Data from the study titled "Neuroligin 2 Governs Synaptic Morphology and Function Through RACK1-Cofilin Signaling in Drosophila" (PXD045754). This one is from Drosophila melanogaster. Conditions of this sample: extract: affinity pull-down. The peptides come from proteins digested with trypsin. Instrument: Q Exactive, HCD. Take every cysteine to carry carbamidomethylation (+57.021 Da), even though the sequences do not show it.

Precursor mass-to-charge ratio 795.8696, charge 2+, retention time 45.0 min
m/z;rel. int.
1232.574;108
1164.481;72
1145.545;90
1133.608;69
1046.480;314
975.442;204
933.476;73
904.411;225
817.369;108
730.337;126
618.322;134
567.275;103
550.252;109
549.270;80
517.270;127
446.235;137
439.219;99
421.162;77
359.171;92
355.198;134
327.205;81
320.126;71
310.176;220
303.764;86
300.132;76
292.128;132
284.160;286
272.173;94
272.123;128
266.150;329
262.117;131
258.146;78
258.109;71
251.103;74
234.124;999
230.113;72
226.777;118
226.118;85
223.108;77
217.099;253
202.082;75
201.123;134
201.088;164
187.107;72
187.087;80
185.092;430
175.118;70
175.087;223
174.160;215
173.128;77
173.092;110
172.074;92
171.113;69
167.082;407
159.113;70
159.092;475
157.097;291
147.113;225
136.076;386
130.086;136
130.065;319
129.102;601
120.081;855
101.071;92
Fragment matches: 147.113: y1, 310.176: y2, 439.219: y3, 567.275: y4, 730.337: y5, 817.369: y6, 904.411: y7, 975.442: y8, 1046.480: y9, 1145.545: y10, 1232.574: y11, 262.117: b2, 359.171: b3, 129.102: y1-H2O, 130.086: y1-NH3, 549.270: y4-H2O, 550.252: y4-NH3, 234.124: a2, 230.113: internal AAS, 258.146: internal SVA, 266.150: internal PSV-H2O, 284.160: internal PSV, 355.198: internal PSVA, 101.071: immonium Q, 120.081: immonium F, 136.076: immonium Y
Match: NFPSVAASSYQEYK 0.90
Elemental formula: C72H103N17O24; Monoisotopic mass: 1589.7362 Da; Bonds covered: 12 of 13; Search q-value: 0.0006; Residues the ladder does not order: N1-F2
Likely also present: EAAWTVSNITAGNQK (2+), giving 201.088: b2, 272.123: b3, 446.235: y4, 517.270: y5, 618.322: y6